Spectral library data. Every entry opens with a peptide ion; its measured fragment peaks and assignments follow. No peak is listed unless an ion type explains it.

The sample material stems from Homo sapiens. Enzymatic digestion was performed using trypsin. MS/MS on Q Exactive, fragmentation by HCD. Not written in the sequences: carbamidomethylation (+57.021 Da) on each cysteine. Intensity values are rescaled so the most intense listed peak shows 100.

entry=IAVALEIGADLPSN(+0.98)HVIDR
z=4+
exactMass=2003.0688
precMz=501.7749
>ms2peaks
101.071 : 44 = internal GA-CO, 102.055 : 36 = immonium E, 110.071 : 19 = immonium H, 129.066 : 40 = internal GA, 143.118 : 22 = internal AV-CO,
157.133 : 50 = a2, 171.112 : 34 = internal AV, 175.119 : 100 = y1, 185.128 : 77 = b2, 215.138 : 17 = internal LE-CO,
242.149 : 40 = internal AVA, 243.133 : 31 = internal LE, 244.093 : 71 = internal GAD, 284.196 : 34 = b3, 314.171 : 29 = internal ALE,
355.234 : 34 = b4, 357.175 : 21 = internal IGAD, 403.231 : 35 = y3, 597.358 : 25 = b6, 639.356 : 90 = y5,
754.386 : 43 = y6, 841.415 : 34 = y7, 937.478 : 18 = y18-NH3 2+, 938.470 : 66 = y8
Confidence in the match: 0.99